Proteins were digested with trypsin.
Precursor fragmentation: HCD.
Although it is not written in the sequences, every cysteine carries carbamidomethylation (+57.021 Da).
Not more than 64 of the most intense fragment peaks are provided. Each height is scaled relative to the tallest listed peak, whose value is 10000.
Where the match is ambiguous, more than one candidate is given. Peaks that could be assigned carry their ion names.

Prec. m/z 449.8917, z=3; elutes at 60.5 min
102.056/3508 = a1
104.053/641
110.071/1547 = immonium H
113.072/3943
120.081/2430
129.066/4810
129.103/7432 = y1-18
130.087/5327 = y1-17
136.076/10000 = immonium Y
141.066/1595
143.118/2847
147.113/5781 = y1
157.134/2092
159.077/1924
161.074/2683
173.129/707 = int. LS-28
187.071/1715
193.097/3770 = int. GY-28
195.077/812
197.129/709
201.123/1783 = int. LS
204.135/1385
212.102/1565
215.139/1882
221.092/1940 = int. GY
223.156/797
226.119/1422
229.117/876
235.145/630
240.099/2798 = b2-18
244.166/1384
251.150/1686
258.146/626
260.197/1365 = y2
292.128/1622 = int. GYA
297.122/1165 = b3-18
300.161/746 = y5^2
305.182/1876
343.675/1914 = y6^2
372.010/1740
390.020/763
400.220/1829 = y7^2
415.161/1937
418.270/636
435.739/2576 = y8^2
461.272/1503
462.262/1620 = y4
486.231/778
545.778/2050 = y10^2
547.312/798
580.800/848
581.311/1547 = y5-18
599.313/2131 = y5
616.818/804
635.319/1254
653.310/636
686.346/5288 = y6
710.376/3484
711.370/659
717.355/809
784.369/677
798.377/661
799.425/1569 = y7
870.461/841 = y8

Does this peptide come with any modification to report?
None to report.

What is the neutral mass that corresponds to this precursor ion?
Applying (m/z − 1.00728) × 3 yields 1346.653 Da.

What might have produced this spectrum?
- EQGYALSHDSLK, probability 0.99

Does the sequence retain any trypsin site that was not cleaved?
Missed cleavages: none.

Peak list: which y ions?
y1, y2, y4, y5, y6, y7, y8 and y10.

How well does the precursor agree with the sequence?
The calculated m/z equals 449.8895; accordingly, the error equals +4.9 ppm.